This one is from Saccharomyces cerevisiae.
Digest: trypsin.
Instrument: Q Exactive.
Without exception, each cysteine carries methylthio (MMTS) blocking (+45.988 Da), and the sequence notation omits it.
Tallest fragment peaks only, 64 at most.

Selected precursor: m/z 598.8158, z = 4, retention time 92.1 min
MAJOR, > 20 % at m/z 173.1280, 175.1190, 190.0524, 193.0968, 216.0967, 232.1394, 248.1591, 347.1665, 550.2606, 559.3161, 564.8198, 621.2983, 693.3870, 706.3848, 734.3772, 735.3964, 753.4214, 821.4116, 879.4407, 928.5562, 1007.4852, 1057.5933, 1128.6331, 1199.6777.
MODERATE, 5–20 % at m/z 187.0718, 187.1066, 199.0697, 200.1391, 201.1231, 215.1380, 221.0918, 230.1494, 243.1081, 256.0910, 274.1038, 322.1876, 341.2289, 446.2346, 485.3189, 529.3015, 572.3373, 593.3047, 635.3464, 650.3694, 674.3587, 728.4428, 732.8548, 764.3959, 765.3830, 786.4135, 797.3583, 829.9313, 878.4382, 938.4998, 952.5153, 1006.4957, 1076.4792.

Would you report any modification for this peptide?
No modification to report.

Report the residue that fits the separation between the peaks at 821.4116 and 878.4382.
The difference is 57.0266, which corresponds to glycine (G), residue mass 57.0215.

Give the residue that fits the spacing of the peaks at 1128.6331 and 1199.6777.
The gap comes to 71.0446. The residue that fits is alanine (A), residue mass 71.0371.

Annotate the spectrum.
248.16  y_2
572.34  y_5
728.44  y_6
928.56  y_8
1057.59  y_9
529.30  y_9^2
1128.63  y_10
564.82  y_10^2
1199.68  y_11
693.39  y_13^2
786.41  y_15^2
829.93  y_16^2
550.26  b_4
621.30  b_5
734.38  b_6
821.41  b_7
878.44  b_8
1007.49  b_9
732.85  b_14^2
230.15  y_2-18
1076.48  b_10-18
593.30  a_5
706.38  a_6
173.13  int. LS-28
187.07  int. GE
187.11  int. SV
201.12  int. LS
215.14  int. LT
256.09  int. SGE-18
274.10  int. SGE

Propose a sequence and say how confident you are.
- YRTEALSGESVAAESIRPNLTK - 99%

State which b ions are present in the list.
b4, b5, b6, b7, b8, b9 and b14.

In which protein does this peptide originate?
Cell division control protein 11 (CDC11, P32458), residues 291 to 312.

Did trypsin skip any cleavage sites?
1 altogether: after R2.